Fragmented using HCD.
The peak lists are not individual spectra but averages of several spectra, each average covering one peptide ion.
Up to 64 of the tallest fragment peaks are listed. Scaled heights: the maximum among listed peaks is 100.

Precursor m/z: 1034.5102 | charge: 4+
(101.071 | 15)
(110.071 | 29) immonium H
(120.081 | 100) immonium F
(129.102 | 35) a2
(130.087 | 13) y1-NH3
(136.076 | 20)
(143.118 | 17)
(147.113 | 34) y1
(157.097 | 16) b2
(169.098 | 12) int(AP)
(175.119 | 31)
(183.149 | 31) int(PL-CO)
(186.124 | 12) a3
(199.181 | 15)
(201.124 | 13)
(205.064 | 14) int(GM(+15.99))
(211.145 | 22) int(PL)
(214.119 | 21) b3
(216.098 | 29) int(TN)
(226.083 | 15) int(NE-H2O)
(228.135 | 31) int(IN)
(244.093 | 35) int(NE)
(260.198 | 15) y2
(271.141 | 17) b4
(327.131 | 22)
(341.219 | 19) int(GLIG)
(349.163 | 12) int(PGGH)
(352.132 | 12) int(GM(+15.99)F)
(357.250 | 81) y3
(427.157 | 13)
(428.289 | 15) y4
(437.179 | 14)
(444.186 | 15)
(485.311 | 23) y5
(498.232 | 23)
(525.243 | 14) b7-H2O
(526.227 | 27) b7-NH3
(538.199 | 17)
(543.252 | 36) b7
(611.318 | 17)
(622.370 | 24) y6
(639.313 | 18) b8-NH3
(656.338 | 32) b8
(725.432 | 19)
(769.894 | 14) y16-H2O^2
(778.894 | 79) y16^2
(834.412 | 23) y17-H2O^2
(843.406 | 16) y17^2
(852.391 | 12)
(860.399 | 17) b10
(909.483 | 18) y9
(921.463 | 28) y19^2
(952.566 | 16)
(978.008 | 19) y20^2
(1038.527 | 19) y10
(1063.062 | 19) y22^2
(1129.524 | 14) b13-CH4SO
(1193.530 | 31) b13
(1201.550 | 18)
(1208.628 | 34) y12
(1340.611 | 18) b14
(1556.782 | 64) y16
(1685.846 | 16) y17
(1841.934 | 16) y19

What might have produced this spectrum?
VGGGSNAIGM(+15.99)FADFINETNVGLIGVEPGGHGIETGEHGAPLK
ID confidence: confident, 99%
Runners-up: none

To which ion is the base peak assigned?
The annotation at m/z 120.081 is immonium F, which stands for the immonium ion of phenylalanine.

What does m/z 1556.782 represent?
The identity of the m/z 1556.782 peak is y16: the last 16 residues (PGGHGIETGEHGAPLK), charge 1+.

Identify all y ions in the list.
y1, y2, y3, y4, y5, y6, y9, y10, y12, y16, y17, y19, y20 and y22.

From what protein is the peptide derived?
Tryptophan synthase beta chain (trpB, P0A879), residues 231 to 272.